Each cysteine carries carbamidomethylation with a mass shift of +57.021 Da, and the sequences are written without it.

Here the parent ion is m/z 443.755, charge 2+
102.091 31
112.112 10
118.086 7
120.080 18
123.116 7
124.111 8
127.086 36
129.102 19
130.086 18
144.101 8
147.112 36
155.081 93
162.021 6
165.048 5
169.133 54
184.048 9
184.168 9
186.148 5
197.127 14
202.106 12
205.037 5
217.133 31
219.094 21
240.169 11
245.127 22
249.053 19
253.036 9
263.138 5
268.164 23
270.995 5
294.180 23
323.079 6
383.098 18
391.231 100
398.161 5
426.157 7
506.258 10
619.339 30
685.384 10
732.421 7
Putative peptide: [+26.0157]-AGIIDPFK
Probability: 85%
Modifications: an acetaldehyde adduct on the N-terminus; Share of listed intensity explained: 62%; Bonds covered: 6 of 7; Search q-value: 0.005; Measured neutral mass: 885.495 Da; Order not fixed by the main ion series: A1-G2
Labelled peaks:
391.231: y3
155.081: b2
147.112: y1
127.086: a2
217.133: internal-PF-CO
619.339: y5
268.164: b3
294.180: y2
245.127: internal-PF
129.102: y1-H2O
120.080: imm(F)
130.086: y1-NH3
240.169: a3
506.258: y4
732.421: y6

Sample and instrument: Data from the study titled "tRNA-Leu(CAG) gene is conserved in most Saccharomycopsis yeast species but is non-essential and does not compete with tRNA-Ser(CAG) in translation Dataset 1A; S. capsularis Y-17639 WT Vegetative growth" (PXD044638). Taxon: Saccharomycopsis capsularis. Recorded for this sample: strain: NRRL Y-17639; genotype: wild type; material: cells; medium: YPD agar; time: vegetative growth, 3 days. Digestion was done with trypsin. Acquisition was done on Q Exactive. Note that fragments of known charge are reported as if singly charged.